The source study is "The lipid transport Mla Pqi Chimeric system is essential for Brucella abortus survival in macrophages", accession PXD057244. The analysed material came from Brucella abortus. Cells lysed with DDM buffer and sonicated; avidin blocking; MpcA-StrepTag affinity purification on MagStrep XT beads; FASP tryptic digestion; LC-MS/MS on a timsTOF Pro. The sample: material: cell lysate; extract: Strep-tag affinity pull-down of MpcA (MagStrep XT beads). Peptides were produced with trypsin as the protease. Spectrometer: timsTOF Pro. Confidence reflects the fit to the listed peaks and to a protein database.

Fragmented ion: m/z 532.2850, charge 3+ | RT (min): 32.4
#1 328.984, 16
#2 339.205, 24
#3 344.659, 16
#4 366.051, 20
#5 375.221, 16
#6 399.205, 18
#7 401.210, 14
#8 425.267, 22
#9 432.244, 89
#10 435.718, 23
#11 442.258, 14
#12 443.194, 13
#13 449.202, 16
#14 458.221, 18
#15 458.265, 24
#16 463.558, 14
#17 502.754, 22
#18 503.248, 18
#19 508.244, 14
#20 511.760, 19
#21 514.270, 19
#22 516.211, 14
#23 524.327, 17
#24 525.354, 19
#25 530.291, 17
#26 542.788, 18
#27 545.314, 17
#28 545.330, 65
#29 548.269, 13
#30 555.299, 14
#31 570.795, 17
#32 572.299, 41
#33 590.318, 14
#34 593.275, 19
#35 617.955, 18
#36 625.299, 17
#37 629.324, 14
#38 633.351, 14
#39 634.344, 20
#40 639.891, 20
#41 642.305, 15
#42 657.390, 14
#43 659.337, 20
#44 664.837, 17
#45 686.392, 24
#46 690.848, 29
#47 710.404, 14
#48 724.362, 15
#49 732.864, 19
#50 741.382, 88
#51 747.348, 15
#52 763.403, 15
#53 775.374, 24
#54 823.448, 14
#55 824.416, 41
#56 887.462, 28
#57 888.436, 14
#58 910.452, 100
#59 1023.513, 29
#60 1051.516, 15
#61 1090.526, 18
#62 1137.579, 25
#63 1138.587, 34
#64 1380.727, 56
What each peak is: 375.22 (y3) | 432.24 (y4) | 545.33 (y5) | 910.45 (y8) | 1137.58 (y10) | 633.35 (y11 2+) | 1380.73 (y12) | 690.85 (y12 2+) | 741.38 (y13 2+) | 458.27 (b4) | 572.30 (b5) | 887.46 (b8) | 732.86 (y13-NH3 2+) | 435.72 (b8-NH3 2+) | 449.20 (int. DYLG) | 1138.59 (y10 13C)
Best candidate: ITDKNLSDYLGVEK
Conf.: high
Calculated mass: 1593.8250 Da
Precursor error: +5.1 ppm
Share of listed intensity explained: 44%
Source protein: Lon protease (lon, P0C113)
Neutral mass: 1593.833 Da
Order taken from the database: S7-D8, V12-K14